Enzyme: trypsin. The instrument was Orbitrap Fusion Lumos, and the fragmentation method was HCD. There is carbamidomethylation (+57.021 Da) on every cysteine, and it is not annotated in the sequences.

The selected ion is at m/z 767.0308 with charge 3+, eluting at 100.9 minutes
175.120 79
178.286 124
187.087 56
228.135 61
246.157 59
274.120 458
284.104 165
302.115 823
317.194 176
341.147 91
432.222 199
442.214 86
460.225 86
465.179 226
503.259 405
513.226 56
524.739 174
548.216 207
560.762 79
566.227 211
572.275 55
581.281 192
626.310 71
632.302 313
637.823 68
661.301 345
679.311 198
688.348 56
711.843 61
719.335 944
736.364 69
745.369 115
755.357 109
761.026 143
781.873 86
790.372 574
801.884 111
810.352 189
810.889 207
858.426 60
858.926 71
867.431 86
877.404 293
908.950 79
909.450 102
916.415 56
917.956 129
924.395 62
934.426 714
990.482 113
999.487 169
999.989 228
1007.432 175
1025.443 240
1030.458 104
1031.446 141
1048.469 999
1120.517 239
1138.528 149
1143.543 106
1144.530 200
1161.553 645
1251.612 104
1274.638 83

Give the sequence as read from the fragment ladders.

A precursor at m/z 767.0308 with charge 3+ means a neutral mass of 2298.071 Da.

y series, read from the C-terminus, starting from water plus a proton (19.018):
y1 175.120: +156.102 = R
y2 246.157: +71.037 = A
y3 317.194: +71.037 = A
y4 432.222: +115.028 = D
y5 503.259: +71.037 = A
y6 632.302: +129.043 = E
y7 719.335: +87.033 = S
y8 790.372: +71.037 = A
y9 877.404: +87.032 = S
y10 934.426: +57.022 = G
y11 1048.469: +114.043 = N
y12 1161.553: +113.084 = L/I
y13 1274.638: +113.085 = L/I
Subtracting the last y ion from MH+: 1024.44 = a gap that this step does not resolve

b-ion series, N-terminus onward, starting at 1.007 (a proton):
b2 302.115: +301.108 = a gap that fits D + W (order open)
b3 465.179: +163.064 = Y
b4 566.227: +101.048 = T
b5 679.311: +113.084 = L/I
b6 810.352: +131.041 = M
b7 924.395: +114.043 = N
b8 1025.443: +101.048 = T
b9 1138.528: +113.085 = L/I
b10 1251.612: +113.084 = L/I

Sequence with mass gaps: (301.108 Da)YTLMNTLLNGSASEADAAR. I and L are not distinguished.

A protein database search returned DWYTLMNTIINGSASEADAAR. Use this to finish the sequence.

- DW: calculated 301.106, observed 301.108
The whole peptide comes to 2298.059 Da, against 2298.071 measured.

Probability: 0.99
Fragment annotation: 175.120 y1, 246.157 y2, 317.194 y3, 432.222 y4, 503.259 y5, 632.302 y6, 719.335 y7, 790.372 y8, 877.404 y9, 934.426 y10, 1048.469 y11, 524.739 y11^2+, 1161.553 y12, 581.281 y12^2+, 1274.638 y13, 637.823 y13^2+, 688.348 y14^2+, 745.369 y15^2+, 810.889 y16^2+, 867.431 y17^2+, 917.956 y18^2+, 999.487 y19^2+, 302.115 b2, 465.179 b3, 566.227 b4, 679.311 b5, 810.352 b6, 924.395 b7, 1025.443 b8, 1138.528 b9, 1251.612 b10, 916.415 y10-H2O, 1030.458 y11-H2O, 1031.446 y11-NH3, 1143.543 y12-H2O, 1144.530 y12-NH3, 572.275 y12-H2O^2+, 736.364 y15-H2O^2+, 801.884 y16-H2O^2+, 858.426 y17-H2O^2+, 858.926 y17-NH3^2+, 908.950 y18-H2O^2+, 909.450 y18-NH3^2+, 990.482 y19-H2O^2+, 284.104 b2-H2O, 548.216 b4-H2O, 661.301 b5-H2O, 1007.432 b8-H2O, 1120.517 b9-H2O, 274.120 a2, 761.026 p-H2O^3+, 228.135 IN internal, 460.225 TLMN internal, 999.989 y19^2+ isotope